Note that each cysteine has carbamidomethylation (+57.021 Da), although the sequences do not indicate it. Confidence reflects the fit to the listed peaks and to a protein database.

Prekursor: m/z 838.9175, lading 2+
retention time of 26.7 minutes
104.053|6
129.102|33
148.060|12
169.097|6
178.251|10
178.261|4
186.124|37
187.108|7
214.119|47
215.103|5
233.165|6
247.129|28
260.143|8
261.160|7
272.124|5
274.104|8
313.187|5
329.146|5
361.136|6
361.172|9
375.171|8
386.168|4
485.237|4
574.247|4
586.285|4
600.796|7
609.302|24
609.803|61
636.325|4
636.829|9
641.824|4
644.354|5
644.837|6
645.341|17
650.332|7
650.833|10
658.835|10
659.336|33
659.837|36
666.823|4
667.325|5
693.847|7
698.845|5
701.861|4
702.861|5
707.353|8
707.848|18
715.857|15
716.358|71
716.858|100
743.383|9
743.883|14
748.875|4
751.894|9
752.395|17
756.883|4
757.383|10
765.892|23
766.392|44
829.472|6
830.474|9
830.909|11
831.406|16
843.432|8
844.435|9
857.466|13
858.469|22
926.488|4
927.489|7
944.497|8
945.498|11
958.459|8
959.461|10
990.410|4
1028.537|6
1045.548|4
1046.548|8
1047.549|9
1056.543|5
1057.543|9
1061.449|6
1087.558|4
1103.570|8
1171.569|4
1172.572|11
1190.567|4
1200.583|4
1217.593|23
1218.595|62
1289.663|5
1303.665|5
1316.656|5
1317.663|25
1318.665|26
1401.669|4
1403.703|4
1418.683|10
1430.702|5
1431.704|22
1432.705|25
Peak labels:
y1 +E	148.060
y2 +V	247.129
y3 +N	361.172
b2 +MK	260.143
b3 +D	375.171
b5 +LR	644.354
b7 +NV	857.466
b8 +S	944.497
b9 +T	1045.548
b11 +GD	1217.593
b11++	609.302
b12 +V	1316.656
b12++	658.835
b13 +N	1430.702
b13++	715.857
y11-H2O	1171.569
y11-H2O++	586.285
b8-H2O	926.488
b14-NH3++	756.883
a7	829.472
Imm-M	104.053
Best hit: MKDLRNVSTGDVNVE, very high, 98%
Theoretical neutral mass: 1675.8199 Da
Error: +0.3 ppm
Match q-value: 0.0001
From protein: Keratin, type I cytoskeletal 10 (KRT10, P13645)
Protein positions: 291-305
Organism: Homo sapiens
Residues whose order the peaks leave open: M1-K2, L4-R5, N6-V7, G10-D11

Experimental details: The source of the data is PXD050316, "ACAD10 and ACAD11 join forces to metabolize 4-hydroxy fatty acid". The specimen is from Homo sapiens. HA/SBP-tagged ACAD10 affinity-purified from HepG2 lysate with anti-HA or streptavidin beads; S-Trap digestion with trypsin/LysC; nano-LC reversed-phase C18 gradient; Orbitrap Fusion Lumos DDA with HCD, Orbitrap MS1/MS2; Proteome Discoverer Sequest search. Measured on Orbitrap Fusion Lumos (HCD).